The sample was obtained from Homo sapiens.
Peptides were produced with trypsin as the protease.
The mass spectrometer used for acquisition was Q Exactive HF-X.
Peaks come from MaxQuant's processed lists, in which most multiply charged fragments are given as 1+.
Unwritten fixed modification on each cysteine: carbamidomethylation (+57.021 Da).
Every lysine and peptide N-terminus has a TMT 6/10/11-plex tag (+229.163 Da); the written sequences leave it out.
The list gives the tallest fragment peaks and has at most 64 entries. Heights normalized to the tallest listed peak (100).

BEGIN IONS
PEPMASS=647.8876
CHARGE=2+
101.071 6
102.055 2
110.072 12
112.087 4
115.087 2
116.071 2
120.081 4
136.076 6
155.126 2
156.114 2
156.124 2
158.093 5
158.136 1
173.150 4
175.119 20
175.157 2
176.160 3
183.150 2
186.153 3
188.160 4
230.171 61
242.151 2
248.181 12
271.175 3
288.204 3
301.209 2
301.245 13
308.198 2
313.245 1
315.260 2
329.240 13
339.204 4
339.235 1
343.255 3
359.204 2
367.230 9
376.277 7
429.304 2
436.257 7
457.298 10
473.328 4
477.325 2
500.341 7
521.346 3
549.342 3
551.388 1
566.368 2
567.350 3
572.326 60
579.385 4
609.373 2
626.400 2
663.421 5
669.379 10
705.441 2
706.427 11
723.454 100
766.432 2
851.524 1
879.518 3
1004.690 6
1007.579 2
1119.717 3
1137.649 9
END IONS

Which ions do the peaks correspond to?
mz,ion
175.119,y1
288.204,y2
626.400,y5
723.454,y6
329.240,b1
457.298,b2
572.326,b3
669.379,b4
766.432,b5
879.518,b6
1007.579,b7
158.093,y1-NH3
271.175,y2-NH3
609.373,y5-NH3
706.427,y6-NH3
301.245,a1
429.304,a2
851.524,a6
242.151,internal-LQ
308.198,internal-PPL
339.204,internal-PLQ
436.257,internal-PPLQ
549.342,internal-PPLQL
101.071,imm. Q
112.087,imm. R-NH3
230.171,cleaved tag

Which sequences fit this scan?
VQDPPLQLR
Certainty: firm